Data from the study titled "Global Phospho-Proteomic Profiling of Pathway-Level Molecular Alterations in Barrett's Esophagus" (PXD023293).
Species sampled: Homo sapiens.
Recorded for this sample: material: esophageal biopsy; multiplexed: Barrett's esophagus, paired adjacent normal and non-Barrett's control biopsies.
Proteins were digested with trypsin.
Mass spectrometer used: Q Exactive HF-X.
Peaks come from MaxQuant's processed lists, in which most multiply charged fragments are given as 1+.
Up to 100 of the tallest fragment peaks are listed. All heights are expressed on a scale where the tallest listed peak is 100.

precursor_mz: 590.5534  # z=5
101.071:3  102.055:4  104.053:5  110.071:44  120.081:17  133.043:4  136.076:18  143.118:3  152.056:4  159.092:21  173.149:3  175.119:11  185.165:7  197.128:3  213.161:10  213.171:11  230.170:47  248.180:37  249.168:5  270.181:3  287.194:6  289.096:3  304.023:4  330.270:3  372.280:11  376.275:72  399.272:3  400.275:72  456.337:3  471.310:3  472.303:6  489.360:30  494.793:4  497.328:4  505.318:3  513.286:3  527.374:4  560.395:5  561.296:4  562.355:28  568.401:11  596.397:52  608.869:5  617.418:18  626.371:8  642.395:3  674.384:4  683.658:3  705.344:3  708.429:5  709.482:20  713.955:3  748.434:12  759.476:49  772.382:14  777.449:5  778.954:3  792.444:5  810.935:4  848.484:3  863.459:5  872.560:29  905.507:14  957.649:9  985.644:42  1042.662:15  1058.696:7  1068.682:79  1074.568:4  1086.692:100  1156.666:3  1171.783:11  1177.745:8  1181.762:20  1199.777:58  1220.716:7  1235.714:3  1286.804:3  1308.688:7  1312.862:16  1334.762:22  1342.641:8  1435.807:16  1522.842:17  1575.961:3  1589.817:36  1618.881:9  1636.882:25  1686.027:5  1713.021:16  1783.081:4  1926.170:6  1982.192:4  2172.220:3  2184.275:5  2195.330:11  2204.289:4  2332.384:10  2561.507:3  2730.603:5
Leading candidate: [+229.1629]-K[+229.1629]GDILTLLNSTNK[+229.1629]DWWK[+229.1629]
How sure: 0.99
Monoisotopic mass: 2947.7307 Da; Intensity explained: 50%; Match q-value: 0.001; Protein: Spectrin alpha chain, non-erythrocytic 1 (SPTAN1, Q13813); Location: 990-1006; Precursor neutral mass: 2947.731 Da; Residues the ladder does not order: K1-D3
What each peak is: 159.09 W immonium | 230.17 whole tag | 376.28 y(1) | 562.36 y(2) | 713.96 b(9)++ | 748.43 y(3) | 759.48 b(3) | 863.46 y(4) | 872.56 b(4) | 957.65 a(5) | 985.64 b(5) | 1058.70 a(6) | 1068.68 b(6)-H2O | 1086.69 b(6) | 1171.78 a(7) | 1181.76 b(7)-H2O | 1199.78 b(7) | 1220.72 y(5) | 1312.86 b(8) | 1334.76 y(6) | 1435.81 y(7) | 1522.84 y(8) | 1618.88 y(9)-H2O | 1636.88 y(9) | 2184.28 b(14)-NH3